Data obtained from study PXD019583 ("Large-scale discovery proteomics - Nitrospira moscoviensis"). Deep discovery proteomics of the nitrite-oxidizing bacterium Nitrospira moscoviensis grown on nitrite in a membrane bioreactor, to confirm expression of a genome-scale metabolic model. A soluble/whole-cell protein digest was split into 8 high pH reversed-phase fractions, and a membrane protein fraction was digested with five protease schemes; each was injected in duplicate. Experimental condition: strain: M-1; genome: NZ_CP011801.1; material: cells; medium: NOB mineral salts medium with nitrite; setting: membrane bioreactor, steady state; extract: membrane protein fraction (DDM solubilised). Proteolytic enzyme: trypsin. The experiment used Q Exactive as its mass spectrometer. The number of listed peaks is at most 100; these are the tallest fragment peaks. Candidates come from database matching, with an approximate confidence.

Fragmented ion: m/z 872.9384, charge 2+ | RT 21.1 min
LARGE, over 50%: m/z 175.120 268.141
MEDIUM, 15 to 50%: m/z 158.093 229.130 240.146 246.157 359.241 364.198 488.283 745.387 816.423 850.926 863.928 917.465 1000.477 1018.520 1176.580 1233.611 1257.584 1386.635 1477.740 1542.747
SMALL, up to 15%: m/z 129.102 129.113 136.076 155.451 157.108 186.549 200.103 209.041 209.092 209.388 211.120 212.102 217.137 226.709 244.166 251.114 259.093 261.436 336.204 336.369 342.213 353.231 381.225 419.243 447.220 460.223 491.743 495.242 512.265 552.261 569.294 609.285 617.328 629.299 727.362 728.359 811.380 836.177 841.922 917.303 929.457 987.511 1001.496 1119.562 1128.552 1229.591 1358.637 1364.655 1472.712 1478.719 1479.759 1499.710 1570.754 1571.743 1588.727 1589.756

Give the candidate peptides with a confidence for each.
{"[Gln->pyro-Glu]-QRLMGGTTTAQEEIAR": "99%"}

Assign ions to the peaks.
129.113 imm. R; 157.108 y1-H2O; 158.093 y1-NH3; 175.120 y1; 200.103 int. AQ; 229.130 y2-NH3; 240.146 a2; 246.157 y2; 251.114 b2-NH3; 259.093 int. EE; 268.141 b2; 342.213 y3-NH3; 353.231 a3; 359.241 y3; 364.198 b3-NH3; 381.225 b3; 488.283 y4; 491.743 b10-H2O^2; 495.242 b4-NH3; 512.265 b4; 552.261 b5-NH3; 569.294 b5; 609.285 b6-NH3; 617.328 y5; 629.299 b12^2; 727.362 b7; 728.359 y6-NH3; 745.387 y6; 811.380 b8-NH3; 816.423 y7; 863.928 p-H2O^2; 917.465 y8; 929.457 b9; 1001.496 y9-NH3; 1018.520 y9; 1119.562 y10; 1128.552 b11; 1176.580 y11; 1229.591 a12; 1233.611 y12; 1257.584 b12; 1358.637 a13; 1364.655 y13; 1386.635 b13; 1477.740 y14; 1499.710 b14; 1570.754 b15

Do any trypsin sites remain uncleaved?
1 skipped, after R2.

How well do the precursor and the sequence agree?
The mass error is +2.8 ppm, as the calculated m/z is 872.9360.

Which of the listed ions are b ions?
b2, b3, b4, b5, b7, b9, b11, b12, b13, b14 and b15.